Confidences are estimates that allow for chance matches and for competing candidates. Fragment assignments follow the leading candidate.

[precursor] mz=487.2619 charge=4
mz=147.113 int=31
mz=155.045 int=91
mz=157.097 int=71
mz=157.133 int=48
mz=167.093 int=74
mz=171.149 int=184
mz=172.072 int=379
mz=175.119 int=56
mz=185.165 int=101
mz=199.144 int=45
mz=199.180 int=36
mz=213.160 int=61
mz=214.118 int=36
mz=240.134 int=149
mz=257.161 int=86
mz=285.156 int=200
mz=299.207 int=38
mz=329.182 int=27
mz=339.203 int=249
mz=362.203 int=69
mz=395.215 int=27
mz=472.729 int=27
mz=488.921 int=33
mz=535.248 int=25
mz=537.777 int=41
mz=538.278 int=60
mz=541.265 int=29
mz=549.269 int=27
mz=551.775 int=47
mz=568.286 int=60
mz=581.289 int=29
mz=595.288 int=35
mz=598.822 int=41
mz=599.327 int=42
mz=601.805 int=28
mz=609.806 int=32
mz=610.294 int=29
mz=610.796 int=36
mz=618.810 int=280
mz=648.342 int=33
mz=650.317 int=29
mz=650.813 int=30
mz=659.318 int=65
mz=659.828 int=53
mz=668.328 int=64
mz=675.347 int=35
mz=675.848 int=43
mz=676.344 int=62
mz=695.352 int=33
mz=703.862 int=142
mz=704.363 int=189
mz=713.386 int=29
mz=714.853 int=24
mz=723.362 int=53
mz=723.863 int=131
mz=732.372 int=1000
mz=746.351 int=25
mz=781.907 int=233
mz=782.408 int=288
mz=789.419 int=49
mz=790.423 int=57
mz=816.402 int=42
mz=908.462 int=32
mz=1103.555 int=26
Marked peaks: y1 at 147.113; y3 at 362.203; y6 at 816.402; y8++ at 568.286; y9++ at 618.810; y10++ at 675.347; y11++ at 703.862; y12++ at 732.372; y13++ at 781.907; b2 at 172.072; b3 at 285.156; y4-H2O at 538.278; y9-H2O++ at 609.806; y9-NH3++ at 610.294; y11-NH3++ at 695.352; y12-H2O++ at 723.362; y12-NH3++ at 723.863; b2-NH3 at 155.045; a3 at 257.161; VG internal at 157.097; VV-CO internal at 171.149; LV-CO internal at 185.165; VV internal at 199.144; LV internal at 213.160; VGG internal at 214.118; GGIT internal at 329.182; y9-NH3++ 13C at 610.796; y10++ 13C at 675.848; y10++ 13C2 at 676.344; y11++ 13C at 704.363; y13++ 13C at 782.408
Sequence: GNLVVGGITYRPYH[+57.0215]SQK (0.75)

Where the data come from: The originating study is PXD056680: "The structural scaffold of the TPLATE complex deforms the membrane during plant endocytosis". Species sampled: Arabidopsis thaliana. Protease for the digest: trypsin.